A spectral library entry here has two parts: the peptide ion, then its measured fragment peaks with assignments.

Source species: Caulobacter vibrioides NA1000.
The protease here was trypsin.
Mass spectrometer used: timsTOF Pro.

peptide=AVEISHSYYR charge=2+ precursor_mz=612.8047
301.155 10.6
316.851 13.8
363.672 11.9
387.191 8.6
406.691 15.7 [y6(2+)]
430.194 7.0
431.229 4.4
456.246 11.3
473.277 6.3
501.249 11.6 [y3]
509.738 8.1
518.744 19.7 [y8-18(2+)]
527.760 12.1 [y8(2+)]
563.545 2.4
577.289 5.2 [y9(2+)]
589.272 10.6
604.304 7.3 [precursor-17(2+)]
695.276 5.2
812.365 41.3 [y6]
819.288 4.3
925.445 30.3 [y7]
1036.493 5.2 [y8-18]
1054.477 19.0 [y8]
1055.514 2.8
1057.769 2.4
1224.613 100.0 [precursor]
Match probability: 99%

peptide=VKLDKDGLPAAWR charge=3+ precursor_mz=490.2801
272.125 7.8
300.669 9.0 [y5(2+)]
361.191 3.1
363.210 10.9
376.092 6.2
378.100 2.4
398.209 5.5
401.157 8.0
414.239 14.8 [KDGL internal]
416.177 10.7 [DKDG internal]
431.085 6.3
432.240 30.7 [y3]
442.233 12.2
454.232 7.2
457.600 12.2
469.787 8.3
476.210 1.9
486.246 8.7 [y4-17]
501.261 13.5
503.272 67.6 [y4]
511.255 9.0
512.236 8.2
513.266 9.4
513.294 2.1
525.347 4.6
529.260 6.2
543.232 5.9
572.315 4.5
581.825 10.0
581.864 3.3
584.365 5.6
591.772 7.8
600.328 100.0 [y5]
600.514 2.7
601.345 6.7
601.365 7.1
601.423 1.8
606.322 5.1
608.375 5.1
610.322 5.0
612.836 5.0
614.351 21.4
643.338 4.2
644.346 5.3
655.784 8.2
668.318 6.5
676.881 7.2 [y12-17(2+)]
678.200 6.5
682.396 6.3
685.382 4.9 [y12(2+)]
742.445 34.0
742.459 3.9
751.409 2.4
756.423 6.0 [b7]
756.592 2.2
770.436 15.0 [y7]
771.462 8.7
797.447 2.3
841.507 4.9
842.515 10.5
885.463 17.1 [y8]
1181.508 3.6
Match probability: 99%

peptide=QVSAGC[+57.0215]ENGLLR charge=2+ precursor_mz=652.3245
200.139 2.9 [a2]
211.110 1.8 [b2-17]
244.164 2.9
267.158 1.9
288.203 7.1 [y2]
297.155 2.2 [b3-18]
298.139 4.7 [b3-17]
315.165 4.3 [b3]
323.169 6.0
325.185 2.1
332.194 4.8
347.128 1.8
351.167 3.4
357.144 3.3
368.195 4.0 [b4-18]
369.173 8.9 [b4-17]
376.132 2.3
400.218 2.9
404.127 1.7
404.234 2.3
422.708 1.7 [y7-17(2+)]
426.200 3.0 [b5-17]
426.218 1.9
427.178 2.3
437.719 1.7
441.275 3.0 [y4-17]
443.230 3.1 [b5]
447.228 3.0
452.215 2.5
458.308 10.4 [y4]
470.227 2.6
517.322 2.2
518.174 2.2
518.258 2.5
518.275 2.2
519.270 2.7
521.245 4.4
521.735 1.7
527.280 2.1
529.754 2.9 [y10-18(2+)]
530.766 3.0
550.283 2.8
553.272 2.7
555.322 1.7 [y5-17]
558.224 1.7
558.290 1.9
572.354 24.2 [y5]
573.335 2.5
585.245 6.4 [b6-18]
587.348 7.0
588.294 30.4 [y11(2+)]
593.285 2.2
602.276 1.7
616.295 1.7
624.276 3.1
635.303 2.5
642.855 2.8
644.294 2.0
644.847 2.3
668.265 1.8
683.374 4.6 [y6-18]
697.349 3.3
701.389 35.5 [y6]
702.373 4.1
715.268 2.0 [b7-17]
726.338 1.9
731.389 7.3
760.371 2.1
774.385 1.8
788.414 3.4
789.459 2.0
816.416 10.3
830.326 1.8
844.390 2.7 [y7-17]
859.450 6.6
861.426 17.7 [y7]
863.432 2.0
886.322 3.3
900.445 4.8 [y8-18]
918.447 47.3 [y8]
918.454 5.6
930.498 1.8
959.521 10.6
986.533 1.7
989.455 6.0
989.482 16.1 [y9]
992.476 1.8
1030.511 6.2
1030.557 5.7
1059.494 2.2 [y10-17]
1059.531 2.2
1060.527 7.0
1076.512 66.7 [y10]
1115.586 2.0
1116.573 1.6
1132.613 2.3
1175.585 2.2 [y11]
1267.657 4.3
1285.634 100.0
1304.665 32.3
Match probability: 99%